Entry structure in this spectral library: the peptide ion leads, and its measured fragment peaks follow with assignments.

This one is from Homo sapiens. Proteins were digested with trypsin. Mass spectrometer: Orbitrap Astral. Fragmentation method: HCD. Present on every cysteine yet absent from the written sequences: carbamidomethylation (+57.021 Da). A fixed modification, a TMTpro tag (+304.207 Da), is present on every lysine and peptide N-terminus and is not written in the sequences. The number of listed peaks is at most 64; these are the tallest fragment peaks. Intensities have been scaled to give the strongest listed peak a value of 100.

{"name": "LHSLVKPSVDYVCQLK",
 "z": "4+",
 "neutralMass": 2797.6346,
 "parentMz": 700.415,
 "mz_values": [451.320,643.924,564.402,429.616,852.490,418.296,843.013,321.697,399.186,378.239,924.547,312.693,562.342,136.075,692.460,305.214,675.435,388.287,289.096,555.355,629.927,278.181,427.771,854.546,110.072,556.341,461.304,974.578,369.233,831.487,534.255,616.695,642.384,562.249,643.422,230.169,755.470,1089.477,364.241,423.616,649.720,532.375,233.181,732.490,910.553,178.064,418.236,951.556,1131.725,664.961,785.501,973.054,390.303,1009.100,869.886,835.476,426.747,607.365,871.565,1346.936,544.237,864.387,696.177,256.165],
 "intensity_values": [100,82,47,36,34,30,28,26,25,21,21,21,19,16,16,15,15,15,14,14,13,12,11,11,11,10,9,9,9,9,8,8,8,8,7,7,7,7,7,6,6,6,6,6,6,6,5,5,5,5,5,5,5,5,5,5,4,4,4,4,4,4,4,4],
 "annotation": ["y1","b6++","y2","b6+++","y4","b1","b10++","b3++","int. PSVD","b4++","b11++","b3-H2O++","b10+++","immonium Y","y3","cleaved tag","y3-NH3","","int. CQ","b2","","b2++","b5++","b5","immonium H","","","","b4-H2O++","","","b11+++","b3","int. PSVDY","","","b4","","","","b12+++","int. VK","","int. SLVK","","","y4-NH3++","y5","","","b9++","y11++","a1","","","","y4++","","","","","","",""]}
Probability correct: 99%